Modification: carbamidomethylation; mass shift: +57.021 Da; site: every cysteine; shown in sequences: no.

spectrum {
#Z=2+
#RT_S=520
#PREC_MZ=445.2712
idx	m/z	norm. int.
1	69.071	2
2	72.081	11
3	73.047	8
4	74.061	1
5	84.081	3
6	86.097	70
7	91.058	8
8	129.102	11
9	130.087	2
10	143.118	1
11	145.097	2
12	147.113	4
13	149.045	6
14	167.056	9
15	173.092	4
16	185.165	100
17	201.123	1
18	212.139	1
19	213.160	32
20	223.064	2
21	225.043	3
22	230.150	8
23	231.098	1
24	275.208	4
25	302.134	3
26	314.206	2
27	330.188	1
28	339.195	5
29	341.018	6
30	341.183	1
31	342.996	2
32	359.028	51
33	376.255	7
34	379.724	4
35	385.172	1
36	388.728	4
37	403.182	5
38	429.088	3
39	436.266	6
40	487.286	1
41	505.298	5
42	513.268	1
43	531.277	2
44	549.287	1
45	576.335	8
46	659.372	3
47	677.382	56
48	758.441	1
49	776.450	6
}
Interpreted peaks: y1 147.113, y2 275.208, y3 376.255, y4 505.298, y5 576.335, y6 677.382, y6^2 339.195, y7 776.450, y7^2 388.728, b2 213.160, b3 314.206, y1-H2O 129.102, y1-NH3 130.087, y4-H2O 487.286, y6-H2O 659.372, y6-H2O^2 330.188, y7-H2O 758.441, y7-H2O^2 379.724, a2 185.165, p-H2O^2 436.266, int(TA-CO) 145.097, int(TA) 173.092, int(VT) 201.123, int(TK-H2O) 212.139, int(TK) 230.150, int(ET) 231.098, int(TAE) 302.134, int(TAET) 403.182, imm V 72.081, imm T 74.061, imm K-NH3 84.081, imm L/I 86.097
Best hit: IVTAETKK
Estimated probability: 99%
Competing matches: none close
Modified residues: none
Calculated mass: 888.5280 Da
Precursor mass error: -0.2 ppm
Bonds covered: 7 of 7
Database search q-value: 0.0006

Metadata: Digested with trypsin.